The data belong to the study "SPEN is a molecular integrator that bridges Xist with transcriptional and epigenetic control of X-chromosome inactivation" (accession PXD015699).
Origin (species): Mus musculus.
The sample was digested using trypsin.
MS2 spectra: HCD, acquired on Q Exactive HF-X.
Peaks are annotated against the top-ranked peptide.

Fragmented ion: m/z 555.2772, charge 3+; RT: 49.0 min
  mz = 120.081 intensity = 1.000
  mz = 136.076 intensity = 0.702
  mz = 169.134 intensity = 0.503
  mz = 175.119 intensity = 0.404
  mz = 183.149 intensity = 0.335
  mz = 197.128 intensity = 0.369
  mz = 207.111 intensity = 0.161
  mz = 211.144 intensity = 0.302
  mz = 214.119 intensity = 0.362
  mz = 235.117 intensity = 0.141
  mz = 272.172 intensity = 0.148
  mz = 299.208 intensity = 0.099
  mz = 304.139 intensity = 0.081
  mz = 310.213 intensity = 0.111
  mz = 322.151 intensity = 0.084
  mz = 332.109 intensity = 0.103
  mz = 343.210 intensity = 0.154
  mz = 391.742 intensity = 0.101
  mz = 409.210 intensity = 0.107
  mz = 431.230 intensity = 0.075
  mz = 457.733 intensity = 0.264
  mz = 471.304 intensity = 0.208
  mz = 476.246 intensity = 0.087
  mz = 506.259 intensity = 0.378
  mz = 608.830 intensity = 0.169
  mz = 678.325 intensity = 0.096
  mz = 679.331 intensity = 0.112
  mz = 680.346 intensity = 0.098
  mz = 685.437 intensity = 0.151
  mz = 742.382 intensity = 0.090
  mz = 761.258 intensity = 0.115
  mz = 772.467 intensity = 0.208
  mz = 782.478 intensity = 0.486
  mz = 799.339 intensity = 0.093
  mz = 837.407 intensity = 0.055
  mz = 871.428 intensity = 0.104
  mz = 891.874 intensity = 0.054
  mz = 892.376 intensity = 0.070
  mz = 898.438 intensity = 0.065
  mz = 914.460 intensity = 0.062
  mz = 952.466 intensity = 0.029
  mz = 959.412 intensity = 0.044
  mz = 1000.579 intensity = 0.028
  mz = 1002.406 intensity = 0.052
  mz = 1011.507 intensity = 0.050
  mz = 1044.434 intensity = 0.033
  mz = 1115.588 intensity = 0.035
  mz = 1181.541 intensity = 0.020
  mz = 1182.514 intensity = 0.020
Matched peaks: 175.119 y1+, 272.172 y2+, 343.210 y3+, 471.304 y4+, 608.830 y11++, 685.437 y6+, 761.258 b7-H2O+, 772.467 y7+, 1000.579 y9+
Ranked matches:
  QMGMTDDLSTIKAPR, 99%
Mods: none; Calculated monoisotopic mass: 1662.8069 Da; Taxon: Mus musculus